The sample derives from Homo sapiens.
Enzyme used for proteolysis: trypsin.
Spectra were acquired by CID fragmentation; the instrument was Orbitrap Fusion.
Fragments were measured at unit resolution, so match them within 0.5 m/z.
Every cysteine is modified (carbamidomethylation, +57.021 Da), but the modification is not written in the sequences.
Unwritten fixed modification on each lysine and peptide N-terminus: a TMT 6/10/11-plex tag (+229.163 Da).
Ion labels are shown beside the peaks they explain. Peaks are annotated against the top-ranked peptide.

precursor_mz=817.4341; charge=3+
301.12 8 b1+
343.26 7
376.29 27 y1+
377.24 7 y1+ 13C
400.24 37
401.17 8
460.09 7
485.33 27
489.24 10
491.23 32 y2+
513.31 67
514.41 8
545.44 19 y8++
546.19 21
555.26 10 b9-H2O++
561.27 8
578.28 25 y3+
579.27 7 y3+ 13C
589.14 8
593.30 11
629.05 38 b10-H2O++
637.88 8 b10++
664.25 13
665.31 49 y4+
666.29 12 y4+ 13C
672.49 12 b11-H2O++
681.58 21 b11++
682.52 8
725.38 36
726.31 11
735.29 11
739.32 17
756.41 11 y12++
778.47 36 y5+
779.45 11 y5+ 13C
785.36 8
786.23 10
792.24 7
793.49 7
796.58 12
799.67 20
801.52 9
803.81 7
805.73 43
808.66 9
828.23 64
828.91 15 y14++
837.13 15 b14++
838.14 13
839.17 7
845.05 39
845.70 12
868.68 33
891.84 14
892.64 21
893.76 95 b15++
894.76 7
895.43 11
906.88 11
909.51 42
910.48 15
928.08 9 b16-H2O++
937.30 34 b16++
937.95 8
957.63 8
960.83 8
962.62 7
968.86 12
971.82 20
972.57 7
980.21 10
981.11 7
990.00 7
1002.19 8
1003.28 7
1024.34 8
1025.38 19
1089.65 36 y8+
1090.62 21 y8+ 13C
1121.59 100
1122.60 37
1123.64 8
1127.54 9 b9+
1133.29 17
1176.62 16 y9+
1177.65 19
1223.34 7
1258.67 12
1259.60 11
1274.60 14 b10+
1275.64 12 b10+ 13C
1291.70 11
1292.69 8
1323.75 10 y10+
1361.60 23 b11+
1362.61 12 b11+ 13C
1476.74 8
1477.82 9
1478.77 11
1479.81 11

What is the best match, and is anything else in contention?
APYFSGSSTFSPTILSSDK
Est. probability: 0.99